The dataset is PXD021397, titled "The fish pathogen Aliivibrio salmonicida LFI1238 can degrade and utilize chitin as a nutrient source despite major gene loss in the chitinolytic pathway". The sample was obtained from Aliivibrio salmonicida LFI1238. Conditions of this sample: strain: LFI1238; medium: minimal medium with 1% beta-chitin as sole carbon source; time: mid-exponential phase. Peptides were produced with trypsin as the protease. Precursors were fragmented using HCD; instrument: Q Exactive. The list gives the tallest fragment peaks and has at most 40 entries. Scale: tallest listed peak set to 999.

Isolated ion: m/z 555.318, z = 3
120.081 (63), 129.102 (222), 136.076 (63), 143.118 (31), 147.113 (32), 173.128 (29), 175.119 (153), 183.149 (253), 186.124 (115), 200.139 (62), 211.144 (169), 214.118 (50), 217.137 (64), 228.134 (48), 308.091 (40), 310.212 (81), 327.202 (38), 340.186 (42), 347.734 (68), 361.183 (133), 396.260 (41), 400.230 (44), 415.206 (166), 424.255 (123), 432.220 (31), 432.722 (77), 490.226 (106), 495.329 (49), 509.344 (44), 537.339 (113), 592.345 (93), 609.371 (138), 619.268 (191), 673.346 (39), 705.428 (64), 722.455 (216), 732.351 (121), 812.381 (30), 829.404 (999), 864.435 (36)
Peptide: GKPIVNILPLEEGER (prob. 99%)
Modified residues: none
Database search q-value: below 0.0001
Protein match: DNA gyrase subunit A (gyrA, B6EN41)
Location: 621-635
Protein's organism: Aliivibrio salmonicida
Measured neutral mass: 1662.932 Da
Order taken from the database: G1-K2, P3-I4, G13-E14
Fragment matches:
y1+ 175.119
internal-PI-CO 183.149
b2+ 186.124
internal-NI-CO 200.139
internal-PI 211.144
internal-VN 214.118
internal-NI 228.134
internal-PIV 310.212
internal-IVN 327.202
internal-PLE 340.186
y3+ 361.183
b4+ 396.260
y7++ 415.206
internal-PIVN 424.255
y4+ 490.226
b5+ 495.329
internal-PIVNI 537.339
b6-NH3+ 592.345
b6+ 609.371
y5+ 619.268
b7-NH3+ 705.428
b7+ 722.455
y6+ 732.351
y7-NH3+ 812.381
y7+ 829.404